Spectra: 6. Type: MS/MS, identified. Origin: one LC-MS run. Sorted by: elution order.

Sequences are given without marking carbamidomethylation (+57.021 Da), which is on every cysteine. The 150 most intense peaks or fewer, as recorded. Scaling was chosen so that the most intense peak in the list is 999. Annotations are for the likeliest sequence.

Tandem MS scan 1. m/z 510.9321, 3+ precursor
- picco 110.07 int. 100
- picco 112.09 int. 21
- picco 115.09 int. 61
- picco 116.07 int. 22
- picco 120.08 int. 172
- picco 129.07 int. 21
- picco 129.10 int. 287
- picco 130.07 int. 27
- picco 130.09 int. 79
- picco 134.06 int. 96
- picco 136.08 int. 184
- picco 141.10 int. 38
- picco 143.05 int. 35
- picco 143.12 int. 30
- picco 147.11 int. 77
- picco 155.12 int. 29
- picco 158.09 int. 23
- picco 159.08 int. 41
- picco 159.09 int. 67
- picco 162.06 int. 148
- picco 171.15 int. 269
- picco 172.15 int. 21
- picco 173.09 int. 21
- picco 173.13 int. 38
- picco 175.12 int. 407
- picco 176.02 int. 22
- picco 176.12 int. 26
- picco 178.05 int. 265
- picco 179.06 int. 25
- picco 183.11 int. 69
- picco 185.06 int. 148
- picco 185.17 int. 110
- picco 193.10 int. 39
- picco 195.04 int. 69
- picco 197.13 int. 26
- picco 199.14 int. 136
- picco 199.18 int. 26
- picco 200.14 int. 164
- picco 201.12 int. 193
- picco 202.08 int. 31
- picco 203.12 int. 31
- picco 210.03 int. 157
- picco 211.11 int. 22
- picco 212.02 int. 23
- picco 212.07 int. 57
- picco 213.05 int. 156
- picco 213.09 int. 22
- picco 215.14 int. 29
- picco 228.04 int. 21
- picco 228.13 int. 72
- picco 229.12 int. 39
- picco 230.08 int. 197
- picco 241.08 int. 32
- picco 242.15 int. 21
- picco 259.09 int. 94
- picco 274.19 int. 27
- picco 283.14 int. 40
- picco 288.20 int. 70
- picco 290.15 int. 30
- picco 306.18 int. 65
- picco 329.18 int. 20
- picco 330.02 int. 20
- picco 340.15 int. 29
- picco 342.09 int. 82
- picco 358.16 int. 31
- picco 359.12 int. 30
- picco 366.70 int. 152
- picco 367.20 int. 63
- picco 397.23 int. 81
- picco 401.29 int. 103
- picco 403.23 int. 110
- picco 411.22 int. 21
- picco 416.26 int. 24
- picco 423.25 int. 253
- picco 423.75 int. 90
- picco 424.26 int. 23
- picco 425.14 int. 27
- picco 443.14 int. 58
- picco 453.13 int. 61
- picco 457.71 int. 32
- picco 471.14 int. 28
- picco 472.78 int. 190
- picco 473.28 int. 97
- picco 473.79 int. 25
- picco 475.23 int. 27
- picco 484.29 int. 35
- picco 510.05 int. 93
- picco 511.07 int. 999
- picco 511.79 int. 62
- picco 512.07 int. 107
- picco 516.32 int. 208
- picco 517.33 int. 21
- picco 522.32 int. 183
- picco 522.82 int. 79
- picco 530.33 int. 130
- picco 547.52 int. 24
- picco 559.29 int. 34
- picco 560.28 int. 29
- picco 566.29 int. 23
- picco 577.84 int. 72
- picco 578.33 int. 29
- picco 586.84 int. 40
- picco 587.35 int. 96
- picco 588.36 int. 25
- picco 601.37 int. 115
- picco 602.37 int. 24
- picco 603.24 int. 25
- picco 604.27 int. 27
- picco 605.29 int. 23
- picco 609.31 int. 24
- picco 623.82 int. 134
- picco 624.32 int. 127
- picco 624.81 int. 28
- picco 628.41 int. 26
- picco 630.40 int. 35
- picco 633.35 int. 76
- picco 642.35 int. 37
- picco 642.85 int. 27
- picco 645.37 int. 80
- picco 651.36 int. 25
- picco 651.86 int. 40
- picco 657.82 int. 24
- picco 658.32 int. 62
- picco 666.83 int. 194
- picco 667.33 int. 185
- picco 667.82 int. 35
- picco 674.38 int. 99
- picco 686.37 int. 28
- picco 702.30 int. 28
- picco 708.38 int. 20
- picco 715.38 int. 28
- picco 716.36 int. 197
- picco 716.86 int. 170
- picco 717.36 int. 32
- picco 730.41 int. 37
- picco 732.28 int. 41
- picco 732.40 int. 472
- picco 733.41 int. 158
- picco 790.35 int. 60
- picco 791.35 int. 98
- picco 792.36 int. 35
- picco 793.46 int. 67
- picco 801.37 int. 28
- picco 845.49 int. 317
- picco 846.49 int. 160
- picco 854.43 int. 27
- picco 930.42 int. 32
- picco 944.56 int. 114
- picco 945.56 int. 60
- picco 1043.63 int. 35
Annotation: y1 +R 175.12; y2 +V 274.19; y4 +NK 516.32; y5 +E 645.37; y6 +S 732.40; y6++ 366.70; y7 +L 845.49; y7++ 423.25; y8 +V 944.56; y8++ 472.78; y9 +V 1043.63; y9++ 522.32; y10++ +E 586.84; y11++ +E 651.36; y12++ +N 708.38; b2 +DN 230.08; b3 +E 359.12; y1-NH3 158.09; y6-NH3 715.38; y10-H2O++ 577.84; y11-H2O++ 642.35; b2-H2O 212.07; b2-NH3 213.05; b3-NH3 342.09; b4-NH3 471.14; a2 202.08; EEV-H2O internal 340.15; EEV internal 358.16; imm. R-NH3 112.09; y1 13C 176.12; y6++ 13C 367.20; y7++ 13C 423.75; y8++ 13C 473.28; y8++ 13C2 473.79; y4 13C 517.33; y9++ 13C 522.82; y10-H2O++ 13C 578.33; y11-H2O++ 13C 642.85; y6 13C 733.41; y7 13C 846.49; y8 13C 945.56
ID: DNEEVVLSENKVR
Assignment confidence: firm
Other contenders: none in contention
Mods: none
Order taken from the database: N10-K11

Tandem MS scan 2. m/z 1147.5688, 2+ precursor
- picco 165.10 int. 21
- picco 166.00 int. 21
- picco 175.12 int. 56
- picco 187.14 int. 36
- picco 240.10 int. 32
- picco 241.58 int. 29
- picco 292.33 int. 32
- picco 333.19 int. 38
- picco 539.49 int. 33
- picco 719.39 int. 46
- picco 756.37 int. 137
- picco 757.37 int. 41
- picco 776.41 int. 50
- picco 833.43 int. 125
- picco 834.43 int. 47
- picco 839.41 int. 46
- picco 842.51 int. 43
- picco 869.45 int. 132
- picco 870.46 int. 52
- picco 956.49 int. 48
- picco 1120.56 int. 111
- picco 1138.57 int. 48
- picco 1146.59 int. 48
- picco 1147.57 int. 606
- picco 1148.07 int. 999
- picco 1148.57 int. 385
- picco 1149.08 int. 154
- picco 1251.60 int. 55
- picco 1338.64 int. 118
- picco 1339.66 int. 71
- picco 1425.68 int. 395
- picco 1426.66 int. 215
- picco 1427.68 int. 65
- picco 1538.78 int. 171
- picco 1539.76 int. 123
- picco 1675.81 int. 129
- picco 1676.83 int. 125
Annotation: y1 +R 175.12; y3 +SA 333.19; y7 719.39; y8 +G 776.41; y9 +G 833.43; y12 +SSL 1120.56; y13 +M 1251.60; y14 +S 1338.64; y15 +S 1425.68; y16 +L 1538.78; y17 +H 1675.81; b6 756.37; b7 +L 869.45; b8 +S 956.49; a2 187.14; p-H2O++ 1138.57; p++ 1147.57; b6 13C 757.37; y9 13C 834.43; b7 13C 870.46; p++ 13C 1148.07; p++ 13C2 1148.57; p++ 13C3 1149.08; y17 13C 1676.83
ID: TLEQFHLSSMSSLGGPAAFSAR
Assignment confidence: firm
Other contenders: none in contention
Mods: none
Order taken from the database: T1-F5, S11-L13, P16-F19, S20-A21

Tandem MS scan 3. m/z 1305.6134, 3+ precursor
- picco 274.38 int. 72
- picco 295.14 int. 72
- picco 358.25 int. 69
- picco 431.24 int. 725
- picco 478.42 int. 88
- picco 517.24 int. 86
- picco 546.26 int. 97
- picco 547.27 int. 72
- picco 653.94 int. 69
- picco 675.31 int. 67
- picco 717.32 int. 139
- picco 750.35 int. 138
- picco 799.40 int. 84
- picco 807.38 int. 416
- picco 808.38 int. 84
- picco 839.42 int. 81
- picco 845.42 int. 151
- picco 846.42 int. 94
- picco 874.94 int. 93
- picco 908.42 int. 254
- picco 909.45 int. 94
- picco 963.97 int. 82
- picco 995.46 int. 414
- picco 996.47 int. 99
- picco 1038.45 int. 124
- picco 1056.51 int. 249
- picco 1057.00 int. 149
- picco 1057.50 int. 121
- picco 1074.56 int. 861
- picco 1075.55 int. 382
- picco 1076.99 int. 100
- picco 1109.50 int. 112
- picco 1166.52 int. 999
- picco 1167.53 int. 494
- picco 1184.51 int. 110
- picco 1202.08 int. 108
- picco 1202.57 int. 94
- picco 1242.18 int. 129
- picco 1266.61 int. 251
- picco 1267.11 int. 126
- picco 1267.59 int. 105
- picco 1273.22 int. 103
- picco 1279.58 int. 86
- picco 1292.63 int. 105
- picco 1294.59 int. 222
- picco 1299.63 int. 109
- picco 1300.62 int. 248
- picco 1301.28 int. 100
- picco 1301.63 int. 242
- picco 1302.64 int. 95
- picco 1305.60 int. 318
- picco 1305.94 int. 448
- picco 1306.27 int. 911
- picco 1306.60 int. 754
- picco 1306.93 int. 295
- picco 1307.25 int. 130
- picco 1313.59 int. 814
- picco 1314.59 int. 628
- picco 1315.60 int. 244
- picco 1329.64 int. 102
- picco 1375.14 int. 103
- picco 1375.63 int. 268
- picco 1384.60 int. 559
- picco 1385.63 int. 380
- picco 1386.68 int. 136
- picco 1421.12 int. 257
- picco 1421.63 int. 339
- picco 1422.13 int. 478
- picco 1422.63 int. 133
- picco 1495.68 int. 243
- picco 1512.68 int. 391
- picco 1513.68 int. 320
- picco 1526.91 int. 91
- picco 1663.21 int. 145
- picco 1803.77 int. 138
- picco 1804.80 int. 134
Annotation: y4 431.24; y5 +D 546.26; y7 +GF 750.35; y8 +G 807.38; y9 +T 908.42; y10 +S 995.46; y11 +N 1109.50; y12 +G 1166.52; y13 +F 1313.59; y14 +A 1384.60; y15 +Q 1512.68; y17 +YQ 1803.77; y28++ 1421.12; b3 +TKK 358.25; b11 1074.56; b15 1386.68; b18++ +GFS 839.42; b19++ +A 874.94; b22++ +TFD 1056.51; b24++ +YQ 1202.08; b27++ +QAF 1375.14; y6-H2O 675.31; y15-NH3 1495.68; b26-H2O++ 1292.63; p+++ 1305.60; PGTGGF internal 517.24; y5 13C 547.27; y8 13C 808.38; y10 13C 996.47; y12 13C 1167.53; b24++ 13C 1202.57; p+++ 13C 1305.94; p+++ 13C2 1306.27; p+++ 13C3 1306.60; y13 13C 1314.59; y13 13C2 1315.60; b27++ 13C 1375.63; y28++ 13C 1421.63; y28++ 13C2 1422.13; y28++ 13C3 1422.63; y15 13C 1513.68
ID: TKKPGAGDTAFPGTGGFSATFDYQQAFGNSTGGFDGQAR
Assignment confidence: good
Other contenders: none in contention
Mods: none
Order taken from the database: T1-K3, P4-F11, P12-G15, G16-S18, T20-D22, Y23-Q24, G33-F34, G36-R39

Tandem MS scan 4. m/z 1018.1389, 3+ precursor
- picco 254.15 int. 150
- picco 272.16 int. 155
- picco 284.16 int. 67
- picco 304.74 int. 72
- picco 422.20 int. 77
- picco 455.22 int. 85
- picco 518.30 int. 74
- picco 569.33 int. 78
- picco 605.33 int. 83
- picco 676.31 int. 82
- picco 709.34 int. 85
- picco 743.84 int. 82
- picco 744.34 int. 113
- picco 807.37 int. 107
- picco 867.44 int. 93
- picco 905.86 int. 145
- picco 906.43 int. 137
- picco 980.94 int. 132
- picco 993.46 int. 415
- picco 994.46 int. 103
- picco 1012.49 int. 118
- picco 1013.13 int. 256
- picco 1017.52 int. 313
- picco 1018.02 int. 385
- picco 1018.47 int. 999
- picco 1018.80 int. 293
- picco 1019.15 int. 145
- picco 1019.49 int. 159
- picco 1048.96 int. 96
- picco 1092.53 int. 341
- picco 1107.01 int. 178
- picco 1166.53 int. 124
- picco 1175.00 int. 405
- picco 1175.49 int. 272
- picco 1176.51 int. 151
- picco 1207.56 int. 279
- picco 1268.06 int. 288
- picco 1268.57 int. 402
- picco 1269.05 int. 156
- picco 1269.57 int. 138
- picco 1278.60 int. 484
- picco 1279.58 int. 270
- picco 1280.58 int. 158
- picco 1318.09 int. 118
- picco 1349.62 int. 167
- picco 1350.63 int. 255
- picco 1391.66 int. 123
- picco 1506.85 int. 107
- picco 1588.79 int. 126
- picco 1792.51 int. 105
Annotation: y5 676.31; y6 +M 807.37; y7 +V 906.43; y8 +S 993.46; y9 +V 1092.53; y10 +D 1207.56; y11 +A 1278.60; y12 +A 1349.62; y13++ +H 743.84; y17++ 1048.96; y19++ +HD 1175.00; y21++ +SV 1268.06; b3 +GLT 272.16; b5 +FV 518.30; b6 +S 605.33; b11 1279.58; b17++ 980.94; b3-H2O 254.15; b24-H2O++ 1350.63; y13++ 13C 744.34; y8 13C 994.46; y19++ 13C 1175.49; y21++ 13C 1268.57; b11 13C 1280.58
ID: GLTFVSVHDCYWTHAADVSVMNQVCR
Assignment confidence: firm
Other contenders: none in contention
Mods: only the fixed ones
Order taken from the database: G1-T3, F4-V5, H8-D9, C10-Y11, W12-T13, N22-R26

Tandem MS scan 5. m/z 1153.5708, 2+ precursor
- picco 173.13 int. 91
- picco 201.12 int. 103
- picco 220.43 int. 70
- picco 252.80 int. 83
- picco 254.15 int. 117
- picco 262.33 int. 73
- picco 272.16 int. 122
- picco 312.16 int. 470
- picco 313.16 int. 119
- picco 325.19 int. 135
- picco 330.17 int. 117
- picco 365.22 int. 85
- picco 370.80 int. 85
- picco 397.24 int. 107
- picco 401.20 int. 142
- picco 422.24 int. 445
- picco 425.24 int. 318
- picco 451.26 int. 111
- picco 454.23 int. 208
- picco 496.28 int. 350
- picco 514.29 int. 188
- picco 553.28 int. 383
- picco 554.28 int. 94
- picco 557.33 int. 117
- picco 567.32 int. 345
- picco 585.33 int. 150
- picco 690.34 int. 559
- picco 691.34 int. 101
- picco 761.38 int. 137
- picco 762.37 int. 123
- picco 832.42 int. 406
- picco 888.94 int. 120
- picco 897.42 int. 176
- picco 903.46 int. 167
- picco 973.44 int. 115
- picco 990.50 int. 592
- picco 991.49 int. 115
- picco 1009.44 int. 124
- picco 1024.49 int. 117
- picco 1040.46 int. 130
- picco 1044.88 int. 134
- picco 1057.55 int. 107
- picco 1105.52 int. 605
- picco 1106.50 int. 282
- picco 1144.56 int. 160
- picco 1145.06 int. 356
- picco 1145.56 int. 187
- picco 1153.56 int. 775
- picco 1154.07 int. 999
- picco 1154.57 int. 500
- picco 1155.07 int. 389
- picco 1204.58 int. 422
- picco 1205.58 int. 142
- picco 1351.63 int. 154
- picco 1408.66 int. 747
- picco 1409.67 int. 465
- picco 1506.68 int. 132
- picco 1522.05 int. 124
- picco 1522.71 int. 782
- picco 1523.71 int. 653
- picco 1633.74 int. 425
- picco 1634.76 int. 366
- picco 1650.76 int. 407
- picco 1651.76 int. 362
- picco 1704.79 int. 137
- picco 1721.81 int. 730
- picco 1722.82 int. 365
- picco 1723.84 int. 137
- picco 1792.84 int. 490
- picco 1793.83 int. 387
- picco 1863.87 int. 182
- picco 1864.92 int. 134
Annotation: y3 +AFK 365.22; y4 +G 422.24; y5 +M 553.28; y6 +H 690.34; y7 +A 761.38; y8 +A 832.42; y9 +A 903.46; y10 +S 990.50; y11 +D 1105.52; y12 +V 1204.58; y13 +F 1351.63; y14 +G 1408.66; y15 +N 1522.71; y16 +Q 1650.76; y17 +A 1721.81; y18 +A 1792.84; y19 +A 1863.87; b3 +ELS 330.17; b5 +LA 514.29; b6 +A 585.33; y10-NH3 973.44; y16-NH3 1633.74; y17-NH3 1704.79; b3-H2O 312.16; b4-H2O 425.24; b5-H2O 496.28; b6-H2O 567.32; a6 557.33; p-H2O++ 1144.56; p-NH3++ 1145.06; p++ 1153.56; LS-CO internal 173.13; LS internal 201.12; SLA-H2O internal 254.15; SLA internal 272.16; b3-H2O 13C 313.16; y5 13C 554.28; y6 13C 691.34; y10 13C 991.49; p-NH3++ 13C 1145.56; p++ 13C 1154.07; p++ 13C2 1154.57; p++ 13C3 1155.07; y12 13C 1205.58; y14 13C 1409.67; y15 13C 1523.71; y16 13C 1651.76; y17 13C 1722.82; y17 13C2 1723.84; y18 13C 1793.83
ID: ELSLAAAQNGFVDSAAAHMGAFK
Assignment confidence: firm
Other contenders: none in contention
Mods: none
Order taken from the database: E1-S3, A21-K23

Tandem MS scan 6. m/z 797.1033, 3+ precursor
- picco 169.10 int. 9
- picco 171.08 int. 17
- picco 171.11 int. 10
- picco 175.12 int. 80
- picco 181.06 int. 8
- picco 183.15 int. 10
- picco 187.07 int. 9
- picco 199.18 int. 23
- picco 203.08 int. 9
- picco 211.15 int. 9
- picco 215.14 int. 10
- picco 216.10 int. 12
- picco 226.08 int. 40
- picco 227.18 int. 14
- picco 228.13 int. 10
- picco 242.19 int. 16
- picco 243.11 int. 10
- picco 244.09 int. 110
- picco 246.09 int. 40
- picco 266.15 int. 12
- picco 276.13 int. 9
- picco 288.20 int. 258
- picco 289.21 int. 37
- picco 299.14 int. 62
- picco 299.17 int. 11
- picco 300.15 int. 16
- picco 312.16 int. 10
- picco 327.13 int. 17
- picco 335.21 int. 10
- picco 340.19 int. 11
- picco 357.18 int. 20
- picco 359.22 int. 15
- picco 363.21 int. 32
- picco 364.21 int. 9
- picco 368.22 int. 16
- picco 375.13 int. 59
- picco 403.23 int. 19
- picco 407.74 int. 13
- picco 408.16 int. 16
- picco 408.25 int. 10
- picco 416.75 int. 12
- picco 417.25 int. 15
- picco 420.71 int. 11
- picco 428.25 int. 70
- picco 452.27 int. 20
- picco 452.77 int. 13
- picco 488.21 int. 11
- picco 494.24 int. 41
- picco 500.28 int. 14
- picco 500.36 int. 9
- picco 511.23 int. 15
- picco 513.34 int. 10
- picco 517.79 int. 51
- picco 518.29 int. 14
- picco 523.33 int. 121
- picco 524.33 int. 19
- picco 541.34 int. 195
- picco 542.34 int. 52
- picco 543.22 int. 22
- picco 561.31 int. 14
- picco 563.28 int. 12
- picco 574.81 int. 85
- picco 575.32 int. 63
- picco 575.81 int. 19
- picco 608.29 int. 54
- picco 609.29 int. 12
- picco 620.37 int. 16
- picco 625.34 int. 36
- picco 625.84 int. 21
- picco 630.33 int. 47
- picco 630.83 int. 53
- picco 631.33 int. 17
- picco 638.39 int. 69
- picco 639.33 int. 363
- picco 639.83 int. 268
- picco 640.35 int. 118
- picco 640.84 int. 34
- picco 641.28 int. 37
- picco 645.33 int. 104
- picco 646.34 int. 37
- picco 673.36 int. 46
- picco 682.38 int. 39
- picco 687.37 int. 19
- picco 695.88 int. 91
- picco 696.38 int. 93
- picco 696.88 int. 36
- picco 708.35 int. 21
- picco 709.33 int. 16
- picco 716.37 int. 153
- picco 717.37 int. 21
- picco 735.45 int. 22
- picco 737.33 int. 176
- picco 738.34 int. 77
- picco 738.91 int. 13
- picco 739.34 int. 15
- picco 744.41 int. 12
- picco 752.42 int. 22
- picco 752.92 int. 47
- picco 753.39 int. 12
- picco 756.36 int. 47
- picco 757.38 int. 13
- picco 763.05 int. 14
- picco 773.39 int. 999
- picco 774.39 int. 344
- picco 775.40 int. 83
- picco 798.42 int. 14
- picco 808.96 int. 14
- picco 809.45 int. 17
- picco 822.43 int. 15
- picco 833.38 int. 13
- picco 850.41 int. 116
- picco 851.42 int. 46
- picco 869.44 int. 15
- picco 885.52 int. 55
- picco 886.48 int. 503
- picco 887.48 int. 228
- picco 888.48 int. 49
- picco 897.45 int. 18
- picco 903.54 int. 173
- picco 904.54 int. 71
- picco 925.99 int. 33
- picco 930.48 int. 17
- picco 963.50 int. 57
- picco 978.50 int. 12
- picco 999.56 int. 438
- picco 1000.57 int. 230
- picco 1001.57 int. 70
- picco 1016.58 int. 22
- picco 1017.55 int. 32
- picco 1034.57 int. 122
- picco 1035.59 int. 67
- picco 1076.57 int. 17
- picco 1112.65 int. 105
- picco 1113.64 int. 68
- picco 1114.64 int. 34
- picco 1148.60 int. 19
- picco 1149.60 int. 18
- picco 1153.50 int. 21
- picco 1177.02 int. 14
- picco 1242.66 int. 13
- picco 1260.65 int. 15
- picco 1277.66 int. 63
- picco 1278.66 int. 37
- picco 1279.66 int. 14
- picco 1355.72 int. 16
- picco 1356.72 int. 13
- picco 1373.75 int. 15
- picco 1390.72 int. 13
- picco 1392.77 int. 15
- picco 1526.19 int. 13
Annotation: y1 +R 175.12; y2 +I 288.20; y3 +D 403.23; y4++ +Q 266.15; y5 +N 645.33; y6 +A 716.37; y7 +G 773.39; y8 +L 886.48; y9 +I 999.56; y9++ 500.28; y10 +I 1112.65; y12 +NE 1355.72; b2 +EG 187.07; b3 +L 300.15; b4 +K 428.25; b5 +I 541.34; b6 +P 638.39; b7 +P 735.45; b7++ 368.22; b8++ +P 416.75; b9 +A 903.54; b9++ 452.27; b10 +M 1034.57; b10++ 517.79; b11 +N 1148.60; b11++ 574.81; b12 +E 1277.66; b12++ 639.33; b13 +I 1390.72; b13++ 695.88; b14++ +I 752.42; b15++ +L 808.96; y7-NH3 756.36; y8-NH3 869.44; b5-H2O 523.33; b6-H2O 620.37; b7-H2O++ 359.22; b8-H2O++ 407.74; b9-H2O 885.52; b10-H2O 1016.58; b10-NH3 1017.55; b12-NH3 1260.65; b12-H2O++ 630.33; b12-NH3++ 630.83; b13-NH3++ 687.37; a5 513.34; PA internal 169.10; GL internal 171.11; IP-CO internal 183.15; II-CO internal 199.18; AM internal 203.08; IP internal 211.15; NE-CO internal 216.10; NE-H2O internal 226.08; II internal 227.18; LK internal 242.19; NQ internal 243.11; NE internal 244.09; MN internal 246.09; NEI internal 357.18; PPPA internal 363.21; MNE internal 375.13; PPPAM internal 494.24; PPAMN internal 511.23; PAMNE internal 543.22; PPPAMN internal 608.29; y2 13C 289.21; PPPA internal 13C 364.21; b8-H2O++ 13C 408.25; b9++ 13C 452.77; b10++ 13C 518.29; b5-H2O 13C 524.33; b5 13C 542.34; PPPAMN internal 13C 609.29; b12-NH3++ 13C 631.33; b12++ 13C 639.83; y5 13C 646.34; b13++ 13C 696.38; b13++ 13C2 696.88; y6 13C 717.37; y7 13C 774.39; y7 13C2 775.40; b15++ 13C 809.45; y8 13C 887.48; y8 13C2 888.48; b9 13C 904.54; y9 13C 1000.57; y9 13C2 1001.57; b11 13C 1149.60; b12 13C 1278.66; b12 13C2 1279.66; y12 13C 1356.72
ID: EGLKIPPPAMNEIILGANQDIR
Assignment confidence: firm
Other contenders: none in contention
Mods: none
Order taken from the database: E1-G2

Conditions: The biological material was derived from Homo sapiens. Recorded for this sample: treatment: SP1 motif DNA; method: label-free; reduction/alkylation: DTT and iodoacetamide. Proteolysis: trypsin. Dissociation method: HCD.